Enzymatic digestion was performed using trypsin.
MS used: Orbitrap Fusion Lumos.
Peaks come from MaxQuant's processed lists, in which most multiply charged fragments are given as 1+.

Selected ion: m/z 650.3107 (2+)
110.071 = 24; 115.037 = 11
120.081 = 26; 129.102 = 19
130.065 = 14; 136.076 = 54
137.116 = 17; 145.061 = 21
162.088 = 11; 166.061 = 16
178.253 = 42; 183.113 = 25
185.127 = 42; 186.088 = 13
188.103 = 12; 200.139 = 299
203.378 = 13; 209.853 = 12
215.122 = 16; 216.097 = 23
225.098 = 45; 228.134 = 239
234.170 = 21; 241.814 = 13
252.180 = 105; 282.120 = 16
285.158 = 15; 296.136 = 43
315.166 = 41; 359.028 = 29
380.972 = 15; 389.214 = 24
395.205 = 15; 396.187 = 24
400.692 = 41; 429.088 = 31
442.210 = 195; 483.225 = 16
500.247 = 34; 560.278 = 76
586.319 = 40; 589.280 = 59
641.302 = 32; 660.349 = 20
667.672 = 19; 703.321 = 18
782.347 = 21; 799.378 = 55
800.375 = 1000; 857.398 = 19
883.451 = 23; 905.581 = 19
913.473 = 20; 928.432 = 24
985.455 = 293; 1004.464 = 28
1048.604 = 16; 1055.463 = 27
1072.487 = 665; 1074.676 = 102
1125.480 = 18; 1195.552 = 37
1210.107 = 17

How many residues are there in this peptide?
Residues: 11.

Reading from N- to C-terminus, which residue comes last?
Arginine, symbol R.

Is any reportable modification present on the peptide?
Yes, the peptide carries carbamidomethylation on C10 and a heavy SILAC label on R11.

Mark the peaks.
120.081 = F immonium, 145.061 = internal SG, 185.127 = y1+, 186.088 = internal GQ, 200.139 = a2+, 228.134 = b2+, 315.166 = b3+, 400.692 = y6++, 442.210 = y3+, 500.247 = b5+, 589.280 = y4+, 641.302 = precursor-H2O++, 703.321 = y5+, 800.375 = y6+, 928.432 = y7+, 985.455 = y8+, 1055.463 = y9-NH3+, 1072.487 = y9+

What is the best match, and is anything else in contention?
NLSGQPNFPC(cam)R(+10) (prob. 99%)

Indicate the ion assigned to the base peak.
m/z 800.375 corresponds to y6+, i.e. the last 6 residues (PNFPCR), charge 1+.

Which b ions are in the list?
b2, b3 and b5.

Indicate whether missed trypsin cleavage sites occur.
No missed sites.

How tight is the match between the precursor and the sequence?
+0.2 ppm, based on a calculated m/z of 650.3105.